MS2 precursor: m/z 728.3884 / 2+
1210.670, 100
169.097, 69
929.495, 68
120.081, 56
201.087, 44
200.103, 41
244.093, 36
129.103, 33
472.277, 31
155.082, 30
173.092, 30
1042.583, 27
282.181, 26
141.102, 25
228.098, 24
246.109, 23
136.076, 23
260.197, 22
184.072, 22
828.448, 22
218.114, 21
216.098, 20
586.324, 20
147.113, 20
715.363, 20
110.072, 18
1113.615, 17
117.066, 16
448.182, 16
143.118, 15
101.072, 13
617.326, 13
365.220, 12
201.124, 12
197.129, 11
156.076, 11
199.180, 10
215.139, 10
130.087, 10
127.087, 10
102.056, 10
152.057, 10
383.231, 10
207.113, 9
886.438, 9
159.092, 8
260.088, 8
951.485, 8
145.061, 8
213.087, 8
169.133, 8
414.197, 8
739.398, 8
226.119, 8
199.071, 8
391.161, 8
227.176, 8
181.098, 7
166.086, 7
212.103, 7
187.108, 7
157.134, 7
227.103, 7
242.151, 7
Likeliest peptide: (+57.02)-STPAITLENPDIK - likely
Peak assignments:
  102.056 E immonium
  117.066 a1
  129.103 y1-18
  130.087 y1-17
  145.061 b1
  147.113 y1
  218.114 a2
  228.098 b2-18
  246.109 b2
  260.197 y2
  282.181 int. PAI
  383.231 int. TPAI
  414.197 b4
  472.277 y4
  586.324 y5
  715.363 y6
  828.448 y7
  929.495 y8
  1042.583 y9
  1113.615 y10
  1210.670 y11

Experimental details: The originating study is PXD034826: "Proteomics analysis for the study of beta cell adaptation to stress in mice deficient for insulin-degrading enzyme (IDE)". Sample source (organism): Mus musculus. Recorded for this sample: strain: NOD; material: pancreatic islets. Cleavage enzyme: trypsin. Note that the instrument was timsTOF. Processing: isotope clusters collapsed and converted to charge 1; other peaks left as measured.